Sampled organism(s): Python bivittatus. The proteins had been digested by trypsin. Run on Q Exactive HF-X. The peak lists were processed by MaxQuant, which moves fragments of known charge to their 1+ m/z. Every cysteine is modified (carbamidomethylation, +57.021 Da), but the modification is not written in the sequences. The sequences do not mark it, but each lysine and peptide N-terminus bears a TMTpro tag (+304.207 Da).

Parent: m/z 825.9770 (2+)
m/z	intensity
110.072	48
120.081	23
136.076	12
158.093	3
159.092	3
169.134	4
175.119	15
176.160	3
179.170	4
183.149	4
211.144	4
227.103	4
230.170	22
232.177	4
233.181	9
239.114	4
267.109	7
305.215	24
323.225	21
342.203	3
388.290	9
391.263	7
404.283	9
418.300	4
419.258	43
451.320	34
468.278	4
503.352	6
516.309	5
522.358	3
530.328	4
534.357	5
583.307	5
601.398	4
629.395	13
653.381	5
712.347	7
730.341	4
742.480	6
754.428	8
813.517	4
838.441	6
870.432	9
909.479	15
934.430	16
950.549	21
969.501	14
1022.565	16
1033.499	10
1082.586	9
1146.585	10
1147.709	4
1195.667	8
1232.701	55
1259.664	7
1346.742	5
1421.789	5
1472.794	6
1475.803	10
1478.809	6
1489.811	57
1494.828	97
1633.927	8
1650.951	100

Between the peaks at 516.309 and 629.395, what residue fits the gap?
The two peaks differ by 113.086; this matches leucine or isoleucine (L/I), residue mass 113.084.

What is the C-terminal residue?
R, that is, arginine.

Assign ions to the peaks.
y1 175.119; y8 838.441; y9 909.479; y10 1022.565; y12 1232.701; b1 419.258; b2 516.309; b3 629.395; b4 742.480; b5 813.517; y1-NH3 158.093; a1 391.263; a3 601.398; prec 1650.951; Imm-F 120.081; cleaved tag 305.215

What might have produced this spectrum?
- NPIIASLSFGATR, high, 99%

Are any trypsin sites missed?
Missed cleavages: none.

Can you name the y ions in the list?
y1, y8, y9, y10 and y12.

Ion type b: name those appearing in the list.
b1, b2, b3, b4 and b5.